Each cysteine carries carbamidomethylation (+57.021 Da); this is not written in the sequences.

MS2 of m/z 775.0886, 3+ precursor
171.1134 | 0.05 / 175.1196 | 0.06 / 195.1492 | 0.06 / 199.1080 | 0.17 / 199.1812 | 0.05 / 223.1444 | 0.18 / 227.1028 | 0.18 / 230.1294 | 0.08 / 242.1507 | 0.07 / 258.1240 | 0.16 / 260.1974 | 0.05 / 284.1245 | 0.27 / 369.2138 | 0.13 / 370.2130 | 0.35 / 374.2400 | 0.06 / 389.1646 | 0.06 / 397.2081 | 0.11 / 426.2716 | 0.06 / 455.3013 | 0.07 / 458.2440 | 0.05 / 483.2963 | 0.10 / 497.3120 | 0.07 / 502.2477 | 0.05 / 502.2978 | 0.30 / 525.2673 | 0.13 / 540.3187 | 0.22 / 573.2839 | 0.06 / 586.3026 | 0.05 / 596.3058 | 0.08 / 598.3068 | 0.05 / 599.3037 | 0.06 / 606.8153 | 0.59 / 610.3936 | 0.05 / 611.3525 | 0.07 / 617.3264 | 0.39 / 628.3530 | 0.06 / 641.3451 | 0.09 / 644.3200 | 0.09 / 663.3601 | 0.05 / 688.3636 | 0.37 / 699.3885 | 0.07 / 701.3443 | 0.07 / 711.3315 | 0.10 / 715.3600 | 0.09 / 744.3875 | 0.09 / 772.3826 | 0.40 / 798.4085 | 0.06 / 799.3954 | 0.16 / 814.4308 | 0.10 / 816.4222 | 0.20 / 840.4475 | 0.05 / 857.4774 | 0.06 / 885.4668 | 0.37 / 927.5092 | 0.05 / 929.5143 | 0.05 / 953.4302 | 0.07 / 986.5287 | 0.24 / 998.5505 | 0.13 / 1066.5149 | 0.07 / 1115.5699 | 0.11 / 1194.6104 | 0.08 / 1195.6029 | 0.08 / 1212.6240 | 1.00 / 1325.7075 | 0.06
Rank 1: WAMLAAAGILIPEGLQAN[Deamidated]GANIK (99%)
Mods: deamidation on N18 | Elemental formula: C105H171N27O30S | Bonds covered: 20 of 22 | Residues the ladder does not order: W1-A2, I22-K23
Ions assigned: internal GI (171.1134), internal PE-CO (199.1080), y4++ (223.1444), internal PE (227.1028), a2 (230.1294), internal LQ (242.1507), b2 (258.1240), y2 (260.1974), internal PEG (284.1245), y3 (374.2400), b3 (389.1646), internal IPEG (397.2081), b4 (502.2477), y5 (502.2978), internal PEGLQ (525.2673), b5 (573.2839), internal PEGLQA (596.3058), y12-NH3++ (598.3068), y12++ (606.8153), y6 (617.3264), b6 (644.3200), y13++ (663.3601), y7 (688.3636), b7 (715.3600), a8 (744.3875), b8 (772.3826), y8-NH3 (799.3954), y8 (816.4222), a9 (857.4774), b9 (885.4668), y9 (929.5143), y10 (986.5287), b10 (998.5505), y11 (1115.5699), y12-H2O (1194.6104), y12-NH3 (1195.6029), y12 (1212.6240), y13 (1325.7075)

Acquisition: Species sampled: Chlamydomonas reinhardtii. The study examines how the LHC-like protein LHL4, induced by UV-B and blue light photoreceptor signalling in Chlamydomonas reinhardtii, protects photosystem II under light stress. Crosslinking mass spectrometry was applied to LHL4-containing blue native gel bands from thylakoids to map its interaction with monomeric photosystem II core complexes. Enzymatic digestion was performed using trypsin. Acquisition was done on Orbitrap Exploris 480.